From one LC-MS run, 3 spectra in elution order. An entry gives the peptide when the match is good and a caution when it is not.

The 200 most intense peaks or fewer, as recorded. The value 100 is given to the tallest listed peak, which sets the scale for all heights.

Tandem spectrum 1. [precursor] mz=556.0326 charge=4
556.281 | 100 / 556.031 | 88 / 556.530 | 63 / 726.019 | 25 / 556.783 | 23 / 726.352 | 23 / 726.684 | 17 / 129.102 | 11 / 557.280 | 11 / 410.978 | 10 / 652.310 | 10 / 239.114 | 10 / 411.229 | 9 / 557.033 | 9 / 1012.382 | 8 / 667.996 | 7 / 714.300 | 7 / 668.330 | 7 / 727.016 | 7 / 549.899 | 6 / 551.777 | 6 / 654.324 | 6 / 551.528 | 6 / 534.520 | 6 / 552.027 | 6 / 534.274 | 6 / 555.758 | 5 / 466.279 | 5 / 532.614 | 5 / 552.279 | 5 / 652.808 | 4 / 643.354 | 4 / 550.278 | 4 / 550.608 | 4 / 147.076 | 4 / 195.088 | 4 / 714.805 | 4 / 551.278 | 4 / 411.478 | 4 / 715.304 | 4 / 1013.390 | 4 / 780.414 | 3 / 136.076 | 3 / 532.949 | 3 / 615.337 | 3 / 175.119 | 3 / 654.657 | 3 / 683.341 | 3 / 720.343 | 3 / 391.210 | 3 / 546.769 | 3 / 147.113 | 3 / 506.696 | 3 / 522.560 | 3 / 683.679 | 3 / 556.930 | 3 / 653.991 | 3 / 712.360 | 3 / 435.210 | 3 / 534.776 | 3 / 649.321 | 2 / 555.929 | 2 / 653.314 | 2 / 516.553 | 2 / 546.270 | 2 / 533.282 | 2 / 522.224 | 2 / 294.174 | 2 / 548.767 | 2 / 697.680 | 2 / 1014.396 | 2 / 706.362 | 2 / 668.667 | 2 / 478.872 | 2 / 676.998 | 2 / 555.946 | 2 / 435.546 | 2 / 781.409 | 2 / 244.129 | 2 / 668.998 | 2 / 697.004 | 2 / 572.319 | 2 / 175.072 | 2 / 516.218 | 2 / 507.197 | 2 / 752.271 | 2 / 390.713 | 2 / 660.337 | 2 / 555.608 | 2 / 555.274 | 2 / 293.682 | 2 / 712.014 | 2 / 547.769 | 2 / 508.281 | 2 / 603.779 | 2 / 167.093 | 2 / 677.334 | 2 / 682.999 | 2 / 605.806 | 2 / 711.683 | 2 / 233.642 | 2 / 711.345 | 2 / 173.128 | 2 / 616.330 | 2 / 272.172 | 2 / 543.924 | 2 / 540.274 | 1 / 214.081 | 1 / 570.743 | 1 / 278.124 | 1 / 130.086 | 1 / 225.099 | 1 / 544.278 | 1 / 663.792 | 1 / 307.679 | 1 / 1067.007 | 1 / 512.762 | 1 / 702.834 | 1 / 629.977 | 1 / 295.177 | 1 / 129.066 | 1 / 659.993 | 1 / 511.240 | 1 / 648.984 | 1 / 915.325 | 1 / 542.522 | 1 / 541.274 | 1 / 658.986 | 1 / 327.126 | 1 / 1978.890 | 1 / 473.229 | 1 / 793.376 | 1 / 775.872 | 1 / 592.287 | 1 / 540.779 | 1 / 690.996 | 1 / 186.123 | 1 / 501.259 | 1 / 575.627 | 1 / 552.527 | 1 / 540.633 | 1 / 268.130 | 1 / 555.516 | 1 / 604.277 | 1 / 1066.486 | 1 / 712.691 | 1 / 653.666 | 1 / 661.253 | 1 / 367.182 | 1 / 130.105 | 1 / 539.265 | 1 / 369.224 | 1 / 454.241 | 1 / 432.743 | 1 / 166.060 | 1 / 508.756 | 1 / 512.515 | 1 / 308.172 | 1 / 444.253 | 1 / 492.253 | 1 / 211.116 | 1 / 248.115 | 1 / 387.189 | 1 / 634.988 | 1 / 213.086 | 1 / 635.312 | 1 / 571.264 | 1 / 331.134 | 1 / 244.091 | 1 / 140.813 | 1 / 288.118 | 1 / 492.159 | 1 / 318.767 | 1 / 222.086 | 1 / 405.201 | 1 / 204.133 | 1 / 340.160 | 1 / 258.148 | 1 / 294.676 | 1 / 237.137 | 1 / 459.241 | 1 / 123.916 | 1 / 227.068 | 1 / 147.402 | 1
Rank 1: QHRPLPSTPDSSHHAQATPR picked at isotope +1 - 0.90
PTMs: none | Molecular formula: C93H146N34O30 | Backbone bonds with an ion: 10 of 19 | Protein match: Rho guanine nucleotide exchange factor 5 (ARHGEF5, Q12774)
Identified fragments: y1 at 175.119, y2 at 272.172, y4 at 444.253, y5 at 572.319, y6 at 643.354, y7 at 780.414, y7^2 at 390.713, y8^2 at 459.241, y10^2 at 546.270, y11^2 at 603.779, y13^2 at 702.834, b12^2 at 652.310, b12^3 at 435.210, b15^3 at 550.278, b2-H2O at 248.115, b3-NH3 at 405.201, b4-H2O at 501.259, b5-NH3 at 615.337, b5-H2O^2 at 307.679, b5-NH3^2 at 308.172, p-NH3^4 at 551.528, b12^3 iso1 at 435.546, y10^2 iso1 at 546.769, b15^3 iso1 at 550.608, p-NH3^4 iso1 at 551.777, p-NH3^4 iso2 at 552.027, p-NH3^4 iso3 at 552.279, y11^2 iso1 at 604.277, b12^2 iso1 at 652.808, b12^2 iso2 at 653.314

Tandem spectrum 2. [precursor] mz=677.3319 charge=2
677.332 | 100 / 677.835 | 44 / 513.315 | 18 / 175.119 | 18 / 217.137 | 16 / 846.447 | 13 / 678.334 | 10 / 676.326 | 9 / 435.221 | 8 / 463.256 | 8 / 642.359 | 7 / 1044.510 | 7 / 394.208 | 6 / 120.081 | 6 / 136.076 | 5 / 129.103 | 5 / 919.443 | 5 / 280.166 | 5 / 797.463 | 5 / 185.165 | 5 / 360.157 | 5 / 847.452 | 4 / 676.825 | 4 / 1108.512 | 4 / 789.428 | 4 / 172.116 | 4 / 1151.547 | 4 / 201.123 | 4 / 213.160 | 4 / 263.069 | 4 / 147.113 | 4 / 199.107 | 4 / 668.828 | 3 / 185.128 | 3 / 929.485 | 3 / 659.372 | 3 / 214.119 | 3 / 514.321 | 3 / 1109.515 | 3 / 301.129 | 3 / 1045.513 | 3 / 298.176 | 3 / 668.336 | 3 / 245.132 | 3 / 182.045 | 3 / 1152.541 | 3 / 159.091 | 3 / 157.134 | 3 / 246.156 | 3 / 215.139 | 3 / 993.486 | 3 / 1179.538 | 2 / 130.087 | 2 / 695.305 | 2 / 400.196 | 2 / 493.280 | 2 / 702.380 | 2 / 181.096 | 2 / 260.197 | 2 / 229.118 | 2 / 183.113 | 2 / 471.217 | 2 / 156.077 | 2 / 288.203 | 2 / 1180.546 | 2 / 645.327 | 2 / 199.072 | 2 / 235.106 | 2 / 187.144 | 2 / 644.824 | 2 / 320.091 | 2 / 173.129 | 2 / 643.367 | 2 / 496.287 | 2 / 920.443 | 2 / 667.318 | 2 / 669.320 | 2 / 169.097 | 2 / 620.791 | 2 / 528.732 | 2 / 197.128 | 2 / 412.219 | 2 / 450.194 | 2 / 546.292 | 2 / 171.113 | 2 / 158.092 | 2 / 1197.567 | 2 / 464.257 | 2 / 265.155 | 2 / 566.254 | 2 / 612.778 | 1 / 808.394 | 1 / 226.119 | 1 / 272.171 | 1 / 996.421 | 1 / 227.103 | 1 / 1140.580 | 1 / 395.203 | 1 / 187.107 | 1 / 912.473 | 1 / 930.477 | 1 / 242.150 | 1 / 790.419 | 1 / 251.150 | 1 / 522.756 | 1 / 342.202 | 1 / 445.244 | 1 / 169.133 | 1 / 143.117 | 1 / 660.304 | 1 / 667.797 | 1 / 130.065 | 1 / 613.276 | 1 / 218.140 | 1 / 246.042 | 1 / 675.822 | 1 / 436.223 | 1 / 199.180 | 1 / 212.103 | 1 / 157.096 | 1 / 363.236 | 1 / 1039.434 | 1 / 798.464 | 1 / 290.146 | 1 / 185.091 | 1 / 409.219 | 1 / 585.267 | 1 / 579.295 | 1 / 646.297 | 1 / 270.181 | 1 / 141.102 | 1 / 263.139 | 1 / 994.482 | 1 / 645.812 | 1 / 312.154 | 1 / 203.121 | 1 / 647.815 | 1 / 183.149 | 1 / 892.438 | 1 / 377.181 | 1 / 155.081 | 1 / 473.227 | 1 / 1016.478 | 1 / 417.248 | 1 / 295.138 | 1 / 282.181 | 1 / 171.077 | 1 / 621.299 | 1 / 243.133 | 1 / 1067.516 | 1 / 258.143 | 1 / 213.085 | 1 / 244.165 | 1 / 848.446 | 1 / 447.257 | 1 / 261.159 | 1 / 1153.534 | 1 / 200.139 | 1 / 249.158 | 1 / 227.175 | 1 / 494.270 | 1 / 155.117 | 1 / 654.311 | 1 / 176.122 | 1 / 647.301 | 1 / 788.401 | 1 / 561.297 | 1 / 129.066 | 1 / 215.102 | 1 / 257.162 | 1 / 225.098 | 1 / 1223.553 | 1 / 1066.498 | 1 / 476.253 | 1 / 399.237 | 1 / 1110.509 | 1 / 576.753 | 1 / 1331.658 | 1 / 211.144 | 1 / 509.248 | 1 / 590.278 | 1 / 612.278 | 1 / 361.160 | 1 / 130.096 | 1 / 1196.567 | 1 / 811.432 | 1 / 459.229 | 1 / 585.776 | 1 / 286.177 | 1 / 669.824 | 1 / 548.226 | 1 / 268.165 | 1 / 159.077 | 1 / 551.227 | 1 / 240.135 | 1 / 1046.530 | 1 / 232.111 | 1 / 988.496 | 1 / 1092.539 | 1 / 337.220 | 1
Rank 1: LALDMEIHAYR with a sodium ion in place of a proton (+21.982 Da); the site is not settled - 0.90
Protein match: Prelamin-A/C (LMNA, P02545)
Identified fragments: y1 at 175.119, y3 at 409.219, y5 at 659.372, y6 at 788.401, y7 at 919.443, y8^2 at 528.732, y9^2 at 585.267, y10^2 at 620.791, b2 at 185.128, b4 at 435.221, b5 at 566.254, b6 at 695.305, b7 at 808.394, b8^2 at 473.227, b9 at 1016.478, b10 at 1179.538, b10^2 at 590.278, y1-NH3 at 158.092, y8-NH3 at 1039.434, y9-H2O at 1151.547, y9-NH3^2 at 576.753, y10-NH3 at 1223.553, y10-NH3^2 at 612.278, a2 at 157.134, a9 at 988.496, p-H2O^2 at 668.336, p-NH3^2 at 668.828, p^2 at 677.332, immonium Y at 136.076, y1 iso1 at 176.122, b4 iso1 at 436.223, p^2 iso1 at 677.835, p^2 iso2 at 678.334, y7 iso1 at 920.443, y9-H2O iso1 at 1152.541, y9-H2O iso2 at 1153.534, b10 iso1 at 1180.546

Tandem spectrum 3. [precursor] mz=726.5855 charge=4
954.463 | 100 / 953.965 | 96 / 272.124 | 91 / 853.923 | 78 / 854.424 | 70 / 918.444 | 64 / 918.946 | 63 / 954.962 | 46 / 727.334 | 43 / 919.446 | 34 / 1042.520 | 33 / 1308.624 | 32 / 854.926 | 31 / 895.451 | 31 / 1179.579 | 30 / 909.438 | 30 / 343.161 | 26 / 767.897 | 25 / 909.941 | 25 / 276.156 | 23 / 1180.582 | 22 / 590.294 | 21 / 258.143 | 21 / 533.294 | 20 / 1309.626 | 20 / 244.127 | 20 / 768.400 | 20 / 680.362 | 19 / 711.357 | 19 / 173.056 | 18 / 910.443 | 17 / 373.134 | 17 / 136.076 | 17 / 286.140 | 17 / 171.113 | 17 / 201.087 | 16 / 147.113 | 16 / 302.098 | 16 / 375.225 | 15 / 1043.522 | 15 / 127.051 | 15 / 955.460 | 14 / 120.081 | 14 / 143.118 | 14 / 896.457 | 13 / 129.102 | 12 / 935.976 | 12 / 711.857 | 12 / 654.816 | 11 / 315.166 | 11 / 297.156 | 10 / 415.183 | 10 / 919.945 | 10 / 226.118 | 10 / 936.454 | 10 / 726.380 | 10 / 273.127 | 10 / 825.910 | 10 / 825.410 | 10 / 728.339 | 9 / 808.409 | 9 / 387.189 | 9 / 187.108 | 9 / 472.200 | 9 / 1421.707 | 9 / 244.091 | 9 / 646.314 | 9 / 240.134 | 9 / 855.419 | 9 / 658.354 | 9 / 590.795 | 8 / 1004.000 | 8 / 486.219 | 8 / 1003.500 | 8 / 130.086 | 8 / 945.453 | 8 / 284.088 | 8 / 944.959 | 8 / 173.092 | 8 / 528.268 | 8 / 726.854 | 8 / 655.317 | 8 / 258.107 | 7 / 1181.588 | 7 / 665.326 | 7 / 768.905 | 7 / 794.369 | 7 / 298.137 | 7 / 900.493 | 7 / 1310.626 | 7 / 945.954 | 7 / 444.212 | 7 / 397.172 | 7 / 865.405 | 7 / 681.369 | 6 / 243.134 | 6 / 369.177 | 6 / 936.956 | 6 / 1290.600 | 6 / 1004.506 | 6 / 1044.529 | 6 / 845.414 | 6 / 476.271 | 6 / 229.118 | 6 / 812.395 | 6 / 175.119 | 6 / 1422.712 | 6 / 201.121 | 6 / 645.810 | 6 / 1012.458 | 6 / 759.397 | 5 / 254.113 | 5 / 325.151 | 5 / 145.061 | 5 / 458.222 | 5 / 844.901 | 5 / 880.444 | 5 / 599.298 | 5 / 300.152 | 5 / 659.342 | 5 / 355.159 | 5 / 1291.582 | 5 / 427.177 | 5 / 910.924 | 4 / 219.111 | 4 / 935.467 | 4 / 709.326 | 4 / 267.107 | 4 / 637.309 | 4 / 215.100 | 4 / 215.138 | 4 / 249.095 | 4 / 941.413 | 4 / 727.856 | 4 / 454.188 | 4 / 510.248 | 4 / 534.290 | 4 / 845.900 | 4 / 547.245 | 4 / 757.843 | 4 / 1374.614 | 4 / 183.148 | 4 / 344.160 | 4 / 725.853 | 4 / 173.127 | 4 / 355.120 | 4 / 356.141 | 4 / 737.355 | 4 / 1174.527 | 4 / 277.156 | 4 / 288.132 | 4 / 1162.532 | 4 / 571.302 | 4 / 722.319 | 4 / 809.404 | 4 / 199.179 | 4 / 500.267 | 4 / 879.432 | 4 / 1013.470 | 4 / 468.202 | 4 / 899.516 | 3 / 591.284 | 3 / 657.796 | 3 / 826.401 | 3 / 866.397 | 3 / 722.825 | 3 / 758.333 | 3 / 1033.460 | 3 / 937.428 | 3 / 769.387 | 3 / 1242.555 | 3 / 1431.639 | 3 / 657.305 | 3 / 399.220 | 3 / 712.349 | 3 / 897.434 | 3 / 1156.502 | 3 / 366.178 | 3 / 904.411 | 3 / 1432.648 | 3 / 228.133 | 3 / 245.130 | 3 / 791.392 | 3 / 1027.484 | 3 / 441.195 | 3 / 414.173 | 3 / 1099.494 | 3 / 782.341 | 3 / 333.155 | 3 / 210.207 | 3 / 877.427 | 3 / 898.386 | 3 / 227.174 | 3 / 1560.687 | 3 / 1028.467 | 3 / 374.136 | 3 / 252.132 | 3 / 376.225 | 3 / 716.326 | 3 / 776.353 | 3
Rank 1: QVDGDNSHVEMKLAVDEEENADNNTK picked at isotope +2 - 0.75
Identified fragments: y1 at 147.113, y5 at 591.284, y7 at 776.353, y15^2 at 845.414, y16^2 at 910.924, b2 at 228.133, b3 at 343.161, b8^2 at 427.177, b15^2 at 812.395, b19^3 at 709.326, y1-H2O at 129.102, y1-NH3 at 130.086, y3-NH3^2 at 173.092, y7-H2O at 758.333, y22-H2O^2 at 1242.555, b3-H2O at 325.151, b9-NH3^2 at 468.202, a3 at 315.166

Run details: The material is from Homo sapiens. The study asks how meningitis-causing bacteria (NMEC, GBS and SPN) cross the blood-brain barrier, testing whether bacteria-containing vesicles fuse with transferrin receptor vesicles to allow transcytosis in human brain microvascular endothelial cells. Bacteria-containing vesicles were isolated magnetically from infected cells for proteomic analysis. Bacteria cross-linked to magnetic beads infected HBMECs (4 h); cells lysed by needle, bacteria-containing vesicles isolated magnetically, boiled in SDS buffer, SDS-PAGE; LC-MS/MS on Q Exactive HF, Proteome Discoverer. The sample: strain: HBMEC (human brain microvascular endothelial cells). Proteolysis: trypsin. Run on Q Exactive HF, fragmented with HCD.